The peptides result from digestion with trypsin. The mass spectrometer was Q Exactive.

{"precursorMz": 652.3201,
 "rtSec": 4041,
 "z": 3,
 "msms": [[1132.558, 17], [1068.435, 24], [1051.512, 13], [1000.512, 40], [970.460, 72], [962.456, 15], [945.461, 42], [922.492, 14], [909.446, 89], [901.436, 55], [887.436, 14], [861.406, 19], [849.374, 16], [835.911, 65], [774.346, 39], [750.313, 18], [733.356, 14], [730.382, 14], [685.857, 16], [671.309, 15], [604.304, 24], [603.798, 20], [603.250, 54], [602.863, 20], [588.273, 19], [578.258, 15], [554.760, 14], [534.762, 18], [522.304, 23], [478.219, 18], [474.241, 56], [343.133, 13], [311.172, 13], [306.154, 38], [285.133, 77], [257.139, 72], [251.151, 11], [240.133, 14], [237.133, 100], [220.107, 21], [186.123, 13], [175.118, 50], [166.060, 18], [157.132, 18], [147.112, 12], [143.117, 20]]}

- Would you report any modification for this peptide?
  No, none.

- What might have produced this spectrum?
  HFANDRVDIIANDQGNR (high)

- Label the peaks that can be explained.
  [(175.12, "y1"), (257.14, "a2"), (285.13, "b2"), (474.24, "y4"), (478.22, "b8^2"), (534.76, "b9^2"), (685.86, "y12^2"), (774.35, "y7"), (835.91, "y15^2"), (887.44, "y8"), (909.45, "y16^2"), (1000.51, "y9")]

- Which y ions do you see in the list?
  y1, y4, y7, y8, y9, y12, y15 and y16.

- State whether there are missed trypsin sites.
  Missed sites: 1, after R6.

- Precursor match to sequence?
  m/z (calc) = 652.3208; error = -1.1 ppm.